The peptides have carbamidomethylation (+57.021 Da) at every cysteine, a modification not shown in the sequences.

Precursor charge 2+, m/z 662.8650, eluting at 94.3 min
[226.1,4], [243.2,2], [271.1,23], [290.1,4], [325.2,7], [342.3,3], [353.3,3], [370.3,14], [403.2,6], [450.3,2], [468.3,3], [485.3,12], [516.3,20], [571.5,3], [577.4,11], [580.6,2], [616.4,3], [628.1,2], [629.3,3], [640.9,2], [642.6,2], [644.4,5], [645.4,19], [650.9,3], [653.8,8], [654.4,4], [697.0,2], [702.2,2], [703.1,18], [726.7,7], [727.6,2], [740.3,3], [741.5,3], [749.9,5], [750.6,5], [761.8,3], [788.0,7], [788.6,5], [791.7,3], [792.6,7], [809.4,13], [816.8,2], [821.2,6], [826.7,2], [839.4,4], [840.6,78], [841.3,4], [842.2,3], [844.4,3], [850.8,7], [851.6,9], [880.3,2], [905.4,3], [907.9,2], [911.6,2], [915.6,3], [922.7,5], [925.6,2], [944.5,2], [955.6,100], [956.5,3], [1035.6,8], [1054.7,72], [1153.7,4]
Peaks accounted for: y2 = 290.1; y3 = 403.2; y4 = 516.3; y5 = 629.3; y7 = 840.6; y8 = 955.6; y9 = 1054.7; y10 = 1153.7; y10²⁺ = 577.4; b3 = 271.1; b4 = 370.3; b5 = 485.3; b8 = 809.4; b10 = 1035.6; b4-NH3 = 353.3; b5-NH3 = 468.3; a3 = 243.2; a4 = 342.3; p-H2O²⁺ = 653.8; y8 13C = 956.5
Suggested sequence: GNVVDPNILIDR [secure, 99%]
PTMs: none | Chemical formula: C57H97N17O19 | Precursor mass error: +0.6 ppm | Bonds covered: 8 of 11 | Source protein: Methionine--tRNA ligase (metG, P67578) | Residues: 314-325 | Protein's organism: Staphylococcus aureus | Neutral mass: 1323.715 Da

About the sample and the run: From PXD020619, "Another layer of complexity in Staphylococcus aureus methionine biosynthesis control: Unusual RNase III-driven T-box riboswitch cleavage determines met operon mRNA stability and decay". Sample from Staphylococcus aureus subsp. aureus str. Newman. Protease used: trypsin. Fragmentation by CID. Fragment m/z values are accurate only to about 0.5.